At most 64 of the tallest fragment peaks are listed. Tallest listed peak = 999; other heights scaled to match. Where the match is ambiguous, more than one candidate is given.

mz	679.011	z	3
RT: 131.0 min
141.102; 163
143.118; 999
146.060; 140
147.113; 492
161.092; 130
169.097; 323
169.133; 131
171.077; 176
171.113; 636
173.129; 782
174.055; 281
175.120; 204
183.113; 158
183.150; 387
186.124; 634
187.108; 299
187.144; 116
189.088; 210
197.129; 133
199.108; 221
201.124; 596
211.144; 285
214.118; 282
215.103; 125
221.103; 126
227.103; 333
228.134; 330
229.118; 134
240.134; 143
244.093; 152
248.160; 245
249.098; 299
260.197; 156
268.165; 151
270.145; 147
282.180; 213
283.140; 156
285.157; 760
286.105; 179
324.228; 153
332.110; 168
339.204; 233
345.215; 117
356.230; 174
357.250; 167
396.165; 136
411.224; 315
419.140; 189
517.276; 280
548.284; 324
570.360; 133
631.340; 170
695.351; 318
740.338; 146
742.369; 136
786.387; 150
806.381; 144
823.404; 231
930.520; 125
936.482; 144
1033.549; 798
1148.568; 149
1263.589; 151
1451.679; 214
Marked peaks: 143.12 = a_2, 147.11 = y_1, 171.11 = b_2, 248.16 = y_2, 285.16 = b_3, 332.11 = internal TDD, 339.20 = internal PLQ, 411.22 = y_3, 419.14 = internal STDD, 517.28 = y_8^2+, 548.28 = y_4, 695.35 = y_5, 806.38 = y_6-NH3, 823.40 = y_6, 936.48 = y_7, 1033.55 = y_8, 1148.57 = y_9, 1263.59 = y_10, 1451.68 = y_12
Peptide: GLNVSLSTDDPLQFHYTK (firm)
Modified residues: none; Molecular formula: C91H139N23O30; Calculated mass: 2034.0058 Da; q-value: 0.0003; Measured neutral mass: 2034.011 Da; Residues the ladder does not order: G1-L2, V4-L6, S7-T8

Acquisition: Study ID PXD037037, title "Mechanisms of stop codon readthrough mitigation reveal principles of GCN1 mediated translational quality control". The study's record names Caenorhabditis elegans and Homo sapiens. enzyme=trypsin. Instrument: Q Exactive HF, HCD.